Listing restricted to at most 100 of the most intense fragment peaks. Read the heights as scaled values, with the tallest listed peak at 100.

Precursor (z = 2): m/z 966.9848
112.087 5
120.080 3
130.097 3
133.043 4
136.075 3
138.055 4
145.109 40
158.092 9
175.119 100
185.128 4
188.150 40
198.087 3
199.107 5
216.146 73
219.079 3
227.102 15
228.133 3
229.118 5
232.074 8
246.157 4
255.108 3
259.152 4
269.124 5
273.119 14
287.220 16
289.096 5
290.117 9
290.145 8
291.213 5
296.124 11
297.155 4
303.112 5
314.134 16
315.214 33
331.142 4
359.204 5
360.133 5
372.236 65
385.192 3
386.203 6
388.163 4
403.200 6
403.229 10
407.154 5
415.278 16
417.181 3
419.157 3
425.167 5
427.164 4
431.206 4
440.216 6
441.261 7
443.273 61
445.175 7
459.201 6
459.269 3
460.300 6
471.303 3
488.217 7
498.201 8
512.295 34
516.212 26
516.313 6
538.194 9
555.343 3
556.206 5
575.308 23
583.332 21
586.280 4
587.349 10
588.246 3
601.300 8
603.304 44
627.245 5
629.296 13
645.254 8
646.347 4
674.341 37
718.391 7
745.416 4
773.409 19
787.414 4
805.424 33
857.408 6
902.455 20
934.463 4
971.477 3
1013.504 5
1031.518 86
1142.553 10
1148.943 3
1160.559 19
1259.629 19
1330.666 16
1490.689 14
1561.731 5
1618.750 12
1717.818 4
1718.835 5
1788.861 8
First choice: [iTRAQ4plex]-AVGAC[Carbamidomethyl]AVEPESMAIIDR 99%
Modified residues: an iTRAQ 4-plex tag on the N-terminus and carbamidomethylation on C5 | Chemical formula: C78[13C]3H137N22[15N]O27S2 | Explained intensity: 82% | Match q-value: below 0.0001 | Protein match: Outer dynein arm-docking complex subunit 2 (Odad2, B2RY50) | Species: Mus musculus | Neutral mass: 1931.955 Da | Order not shown by the fragments: none
Annotation: 112.087 (imm. R-NH3) | 133.043 (imm. C(cam)) | 145.109 (whole tag) | 158.092 (y1-NH3) | 175.119 (y1) | 185.128 (internal-AI) | 188.150 (a1) | 199.107 (internal-EP-CO) | 216.146 (b1) | 219.079 (internal-SM) | 227.102 (internal-EP) | 228.133 (internal-VGA) | 229.118 (internal-VE) | 232.074 (internal-AC[Carbamidomethyl]) | 273.119 (y2-NH3) | 287.220 (a2) | 289.096 (internal-GAC[Carbamidomethyl]) | 290.117 (internal-SMA) | 290.145 (y2) | 296.124 (internal-PES-H2O) | 303.112 (internal-AC[Carbamidomethyl]A) | 314.134 (internal-PES) | 315.214 (b2) | 331.142 (internal-C[Carbamidomethyl]AV) | 360.133 (internal-GAC[Carbamidomethyl]A) | 372.236 (b3) | 386.203 (y3-NH3) | 388.163 (internal-VGAC[Carbamidomethyl]) | 403.200 (internal-SMAI) | 403.229 (y3) | 415.278 (a4) | 419.157 (internal-ESMA) | 443.273 (b4) | 445.175 (internal-PESM) | 516.212 (internal-PESMA) | 516.313 (y4) | 575.308 (a5) | 587.349 (y5) | 603.304 (b5) | 629.296 (internal-PESMAI) | 646.347 (a6) | 674.341 (b6) | 718.391 (y6) | 745.416 (a7) | 773.409 (b7) | 787.414 (y7-H2O) | 805.424 (y7) | 902.455 (b8) | 934.463 (y8) | 1013.504 (y9-H2O) | 1031.518 (y9) | 1142.553 (y10-H2O) | 1160.559 (y10) | 1259.629 (y11) | 1330.666 (y12) | 1490.689 (y13) | 1561.731 (y14) | 1618.750 (y15) | 1717.818 (y16) | 1718.835 (y16 iso1)

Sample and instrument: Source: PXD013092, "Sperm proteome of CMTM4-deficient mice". Source species: Mus musculus. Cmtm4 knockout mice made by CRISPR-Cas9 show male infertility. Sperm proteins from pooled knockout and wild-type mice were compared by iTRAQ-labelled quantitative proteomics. Sample details: material: sperm; itraq mix: Cmtm4 knockout and wild type. The sample was digested using trypsin. Spectra from Q Exactive.